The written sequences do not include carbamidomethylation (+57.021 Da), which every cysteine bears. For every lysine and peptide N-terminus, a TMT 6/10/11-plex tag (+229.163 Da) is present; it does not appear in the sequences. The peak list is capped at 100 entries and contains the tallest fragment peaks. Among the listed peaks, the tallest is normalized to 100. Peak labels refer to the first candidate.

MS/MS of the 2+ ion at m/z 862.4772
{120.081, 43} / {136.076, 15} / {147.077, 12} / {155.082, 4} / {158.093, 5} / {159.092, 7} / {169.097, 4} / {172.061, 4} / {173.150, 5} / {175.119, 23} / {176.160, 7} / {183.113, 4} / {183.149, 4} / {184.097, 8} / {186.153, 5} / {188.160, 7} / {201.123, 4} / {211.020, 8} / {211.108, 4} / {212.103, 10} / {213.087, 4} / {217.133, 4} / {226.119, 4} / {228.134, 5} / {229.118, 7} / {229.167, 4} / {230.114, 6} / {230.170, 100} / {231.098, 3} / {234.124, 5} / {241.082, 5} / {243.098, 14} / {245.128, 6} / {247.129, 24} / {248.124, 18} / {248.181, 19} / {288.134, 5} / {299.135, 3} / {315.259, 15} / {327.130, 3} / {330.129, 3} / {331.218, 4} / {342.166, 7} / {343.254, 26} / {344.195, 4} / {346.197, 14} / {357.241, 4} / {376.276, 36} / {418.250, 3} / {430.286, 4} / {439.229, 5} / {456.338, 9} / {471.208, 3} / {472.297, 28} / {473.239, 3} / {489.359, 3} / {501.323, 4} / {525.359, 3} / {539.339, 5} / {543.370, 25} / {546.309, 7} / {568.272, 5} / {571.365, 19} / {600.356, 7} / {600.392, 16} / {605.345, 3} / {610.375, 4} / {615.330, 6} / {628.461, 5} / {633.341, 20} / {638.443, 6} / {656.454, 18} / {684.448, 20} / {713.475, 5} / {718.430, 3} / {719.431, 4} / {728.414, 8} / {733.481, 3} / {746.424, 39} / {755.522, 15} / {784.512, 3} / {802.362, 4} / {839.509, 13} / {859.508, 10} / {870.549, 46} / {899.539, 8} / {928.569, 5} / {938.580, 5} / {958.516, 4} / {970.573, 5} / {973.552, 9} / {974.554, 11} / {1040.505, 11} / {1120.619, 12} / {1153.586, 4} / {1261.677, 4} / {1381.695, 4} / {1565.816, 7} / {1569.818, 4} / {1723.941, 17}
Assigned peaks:
- y1, 175.12
- y3, 439.23
- y4, 568.27
- y8, 1040.51
- y9, 1153.59
- y11, 1381.70
- b1, 343.25
- b2, 472.30
- b3, 571.37
- b4, 684.45
- b6, 928.57
- y1-NH3, 158.09
- a1, 315.26
- a3, 543.37
- a4, 656.45
- prec, 1723.94
- internal PFV, 344.20
- internal PFVE, 473.24
- imm(F), 120.08
- imm(Y), 136.08
- intact tag, 230.17
Best candidate: IEVLPFVEEYTR, probability 0.99
PTMs: only the fixed ones; Calculated mass: 1722.9395 Da; Explained intensity: 38%; Cleavages seen: 8 of 11; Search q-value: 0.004; Stretches of unproven order: P5-F6, V7-E8, Y10-T11

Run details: Recorded for this sample: organism: Eulimnogammarus verrucosus; material: whole body; mixed conditions: heat shock (24.6 °C, 24 h), control 6 °C before and after exposition, pooled reference. Proteolysis: trypsin. Source instrument: Q Exactive. Peaks come from MaxQuant's processed lists, in which most multiply charged fragments are given as 1+.